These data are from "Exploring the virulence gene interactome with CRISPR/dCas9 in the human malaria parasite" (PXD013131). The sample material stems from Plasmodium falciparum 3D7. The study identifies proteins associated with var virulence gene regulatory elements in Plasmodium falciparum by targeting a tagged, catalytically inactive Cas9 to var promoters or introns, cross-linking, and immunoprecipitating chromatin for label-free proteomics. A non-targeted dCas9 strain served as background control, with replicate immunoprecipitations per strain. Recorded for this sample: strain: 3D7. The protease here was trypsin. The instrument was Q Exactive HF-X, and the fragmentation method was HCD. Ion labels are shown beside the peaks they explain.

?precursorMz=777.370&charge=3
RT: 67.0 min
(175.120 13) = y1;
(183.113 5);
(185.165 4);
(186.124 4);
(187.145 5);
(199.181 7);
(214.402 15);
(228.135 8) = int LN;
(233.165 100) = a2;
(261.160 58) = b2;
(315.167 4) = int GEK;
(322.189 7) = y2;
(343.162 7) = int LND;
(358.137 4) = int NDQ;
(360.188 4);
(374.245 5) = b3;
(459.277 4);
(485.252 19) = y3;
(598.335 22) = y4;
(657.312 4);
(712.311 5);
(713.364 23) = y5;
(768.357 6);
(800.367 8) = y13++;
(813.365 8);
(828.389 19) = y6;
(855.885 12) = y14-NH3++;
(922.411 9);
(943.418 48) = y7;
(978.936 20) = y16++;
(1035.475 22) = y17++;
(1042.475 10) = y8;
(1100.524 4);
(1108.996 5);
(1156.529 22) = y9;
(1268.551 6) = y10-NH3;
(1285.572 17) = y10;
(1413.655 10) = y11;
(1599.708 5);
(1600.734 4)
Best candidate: LFLNDQGEKENVDDDIYFR
Probability correct: 99%
Mods: none; Elemental formula: C103H152N26O36; Calculated monoisotopic mass: 2329.0863 Da; Matched intensity: 82%; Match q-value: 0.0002; Measured neutral mass: 2329.088 Da; Order not fixed by the main ion series: L1-F2, N4-Q6, G7-E8